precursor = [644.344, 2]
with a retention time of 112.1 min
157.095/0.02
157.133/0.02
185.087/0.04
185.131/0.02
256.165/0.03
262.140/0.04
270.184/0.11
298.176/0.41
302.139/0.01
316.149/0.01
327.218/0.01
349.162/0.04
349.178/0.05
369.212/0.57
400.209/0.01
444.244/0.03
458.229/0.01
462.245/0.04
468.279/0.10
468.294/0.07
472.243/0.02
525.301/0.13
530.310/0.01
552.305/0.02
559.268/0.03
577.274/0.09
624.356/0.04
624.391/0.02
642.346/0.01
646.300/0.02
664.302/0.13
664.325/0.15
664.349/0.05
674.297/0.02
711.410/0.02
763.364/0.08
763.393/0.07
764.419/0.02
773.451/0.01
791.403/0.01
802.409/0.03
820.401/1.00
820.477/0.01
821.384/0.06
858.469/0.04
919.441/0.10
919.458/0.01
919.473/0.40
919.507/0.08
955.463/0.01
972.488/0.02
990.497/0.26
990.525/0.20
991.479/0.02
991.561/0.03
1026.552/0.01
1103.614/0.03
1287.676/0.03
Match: (+42.01)-AALAVGVSDLSDK (confidence 99%)
Modifications: acetylation on the N-terminus | Molecular formula: C55H94N14O21 | Monoisotopic mass: 1286.6718 Da | Matched intensity: 74% | Bonds covered: 9 of 12 | Residues whose order the peaks leave open: A1-A2, D9-L10, D12-K13
Ion assignments:
mz,ion
157.095,a2
256.165,int. ALA
262.140,y2
270.184,a3
298.176,b3
316.149,int. SDL
349.178,y3
369.212,b4
444.244,y4-H2O
468.279,b5
525.301,b6
552.305,y11^2
559.268,y5-H2O
577.274,y5
646.300,y6-H2O
664.325,y6
711.410,b8
763.393,y7
802.409,y8-H2O
820.401,y8
919.473,y9
972.488,y10-H2O
990.497,y10
1026.552,b11
1103.614,y11
1287.676,prec

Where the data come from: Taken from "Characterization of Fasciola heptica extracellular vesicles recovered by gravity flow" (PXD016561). Sample from Fasciola hepatica. Sample conditions: material: extracellular vesicles from excretory-secretory products; time: adult stage, 5 h culture; extract: gravity flow dialysis isolation. Proteolytic enzyme: trypsin.